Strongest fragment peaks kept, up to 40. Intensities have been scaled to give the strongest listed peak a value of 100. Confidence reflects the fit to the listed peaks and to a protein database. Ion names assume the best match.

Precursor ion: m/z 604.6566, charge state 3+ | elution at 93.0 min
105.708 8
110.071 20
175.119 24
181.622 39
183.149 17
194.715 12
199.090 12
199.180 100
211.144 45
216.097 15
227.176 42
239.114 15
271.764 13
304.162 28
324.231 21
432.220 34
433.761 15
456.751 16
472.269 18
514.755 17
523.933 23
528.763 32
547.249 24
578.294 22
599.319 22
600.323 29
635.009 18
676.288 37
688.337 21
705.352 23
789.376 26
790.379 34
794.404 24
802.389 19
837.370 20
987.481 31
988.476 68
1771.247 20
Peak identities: 175.119 is y1 +R, 304.162 is y2 +E, 432.220 is y3 +Q, 547.249 is y4 +D, 676.288 is y5 +E, 789.376 is y6 +L, 987.481 is y8 +PT, 688.337 is y11^2+ +LM[Oxidation]Q, 227.176 is b2 +IL, 324.231 is b3 +P, 199.180 is a2, 599.319 is internal-PLLM[Oxidation]Q
ID: ILPLLM[Oxidation]QPTLEDQER, 0.99
Formula: C79H134N20O26S
Monoisotopic mass: 1810.9499 Da
Precursor error: -1.1 ppm
Share of listed intensity explained: 41%
Bond coverage: 10 of 14
Order not fixed by the main ion series: L5-Q7, P8-T9

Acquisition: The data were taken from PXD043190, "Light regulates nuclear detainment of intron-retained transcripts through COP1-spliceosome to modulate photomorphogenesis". In terms of species, the sample is from Arabidopsis thaliana. The sample: genotype: DCS3 overexpression (HA tag); treatment: immunoprecipitation bait DCS3 (HA tag). Peptides were produced with trypsin as the protease. The measurements used Orbitrap Fusion as the mass spectrometer and HCD for fragmentation.